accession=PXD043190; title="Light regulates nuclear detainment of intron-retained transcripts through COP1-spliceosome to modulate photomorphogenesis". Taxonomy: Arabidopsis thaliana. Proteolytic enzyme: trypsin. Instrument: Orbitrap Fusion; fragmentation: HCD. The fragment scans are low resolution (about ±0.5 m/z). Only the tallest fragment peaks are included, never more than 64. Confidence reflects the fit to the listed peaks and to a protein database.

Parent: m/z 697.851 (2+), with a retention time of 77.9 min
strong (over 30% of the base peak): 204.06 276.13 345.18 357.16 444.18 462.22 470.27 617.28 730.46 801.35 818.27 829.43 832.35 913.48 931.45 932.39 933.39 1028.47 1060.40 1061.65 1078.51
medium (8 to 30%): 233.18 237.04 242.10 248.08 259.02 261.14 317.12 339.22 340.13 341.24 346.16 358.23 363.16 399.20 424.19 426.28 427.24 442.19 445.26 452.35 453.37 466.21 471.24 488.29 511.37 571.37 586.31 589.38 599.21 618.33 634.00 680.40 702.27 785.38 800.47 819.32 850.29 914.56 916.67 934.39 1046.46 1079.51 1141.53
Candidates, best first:
- QFSVPGSDLFLAN (prob. 99%)
Bond coverage: 7 of 12
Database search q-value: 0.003
Observed mass: 1393.687 Da
Cleavage: one end was not made by the enzyme
Assignments:
y2 204.06
y3 317.12
y9 933.39
b2 276.13
b3 363.16
b4 462.22
b8 818.27
b9 931.45
b10 1078.51
b2-NH3 259.02
b3-H2O 345.18
b4-H2O 444.18
b6-NH3 599.21
b8-NH3 801.35
a2 248.08
b8 M+1 819.32
b9 M+1 932.39
y9 M+1 934.39
b10 M+1 1079.51